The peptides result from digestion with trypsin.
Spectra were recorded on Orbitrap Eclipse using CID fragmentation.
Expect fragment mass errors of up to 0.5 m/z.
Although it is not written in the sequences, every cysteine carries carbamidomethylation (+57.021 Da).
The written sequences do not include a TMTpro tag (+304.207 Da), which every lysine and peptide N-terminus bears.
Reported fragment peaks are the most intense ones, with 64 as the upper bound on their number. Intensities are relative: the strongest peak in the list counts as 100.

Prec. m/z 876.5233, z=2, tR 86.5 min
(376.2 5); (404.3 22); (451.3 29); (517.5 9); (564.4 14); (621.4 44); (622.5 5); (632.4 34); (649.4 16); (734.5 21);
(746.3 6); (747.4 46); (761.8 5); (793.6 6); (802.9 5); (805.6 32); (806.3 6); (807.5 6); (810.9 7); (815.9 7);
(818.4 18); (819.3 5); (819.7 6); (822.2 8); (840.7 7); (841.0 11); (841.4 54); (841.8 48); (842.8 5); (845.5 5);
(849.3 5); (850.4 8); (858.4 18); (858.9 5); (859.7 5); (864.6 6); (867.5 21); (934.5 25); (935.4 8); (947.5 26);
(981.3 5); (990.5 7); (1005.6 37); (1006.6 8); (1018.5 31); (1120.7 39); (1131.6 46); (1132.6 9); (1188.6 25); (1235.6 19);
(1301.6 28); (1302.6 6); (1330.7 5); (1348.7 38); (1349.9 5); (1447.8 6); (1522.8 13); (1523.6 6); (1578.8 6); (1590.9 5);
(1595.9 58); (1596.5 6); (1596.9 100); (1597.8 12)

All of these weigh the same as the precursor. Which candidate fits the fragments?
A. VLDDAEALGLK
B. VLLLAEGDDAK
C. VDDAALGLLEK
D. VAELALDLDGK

A

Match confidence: 99%
Explained peaks: 451.3 y1, 564.4 y2, 621.4 y3, 734.5 y4, 805.6 y5, 934.5 y6, 1005.6 y7, 1120.7 y8, 1235.6 y9, 1348.7 y10, 404.3 b1, 517.5 b2, 632.4 b3, 747.4 b4, 818.4 b5, 947.5 b6, 1018.5 b7, 1131.6 b8, 1188.6 b9, 1301.6 b10, 1330.7 y10-H2O, 376.2 a1, 990.5 a7, 867.5 prec-H2O^2+, 622.5 y3 13C, 819.3 b5 13C, 935.4 y6 13C, 1006.6 y7 13C, 1132.6 b8 13C, 1302.6 b10 13C, 1349.9 y10 13C